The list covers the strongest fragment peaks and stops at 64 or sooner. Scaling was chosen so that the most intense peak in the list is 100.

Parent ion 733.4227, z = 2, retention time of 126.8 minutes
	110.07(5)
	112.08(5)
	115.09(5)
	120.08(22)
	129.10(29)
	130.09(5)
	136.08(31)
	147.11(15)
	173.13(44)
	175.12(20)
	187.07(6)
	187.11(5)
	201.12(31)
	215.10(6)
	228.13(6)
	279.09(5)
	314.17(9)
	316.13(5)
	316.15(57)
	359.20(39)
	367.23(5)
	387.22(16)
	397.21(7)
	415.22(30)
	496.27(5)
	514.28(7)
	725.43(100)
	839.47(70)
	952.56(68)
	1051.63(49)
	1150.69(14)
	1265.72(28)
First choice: TVDVVLNPLGVPSR (99%)
Calculated monoisotopic mass: 1464.8300 Da
Matched intensity: 82%
Bond coverage: 8 of 13
Neutral mass: 1464.831 Da
Residues the ladder does not order: T1-V2, P8-V11, P12-S13
Explained peaks: 175.12: y_1 | 359.20: y_3 | 725.43: y_7 | 839.47: y_8 | 952.56: y_9 | 1051.63: y_10 | 1150.69: y_11 | 1265.72: y_12 | 201.12: b_2 | 316.15: b_3 | 415.22: b_4 | 514.28: b_5 | 397.21: b_4-H2O | 496.27: b_5-H2O | 173.13: a_2 | 387.22: a_4 | 187.11: internal VD-CO | 215.10: internal VD | 228.13: internal LN | 314.17: internal VDV | 367.23: internal PLGV

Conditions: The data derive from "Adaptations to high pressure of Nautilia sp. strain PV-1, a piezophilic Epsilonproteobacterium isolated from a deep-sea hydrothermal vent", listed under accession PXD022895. The sample analysed here came from Nautilia sp. PV-1. Recorded for this sample: strain: PV-1; material: cells; genome: NZ_CP026530. Proteins were digested with trypsin. Instrument: Q Exactive HF.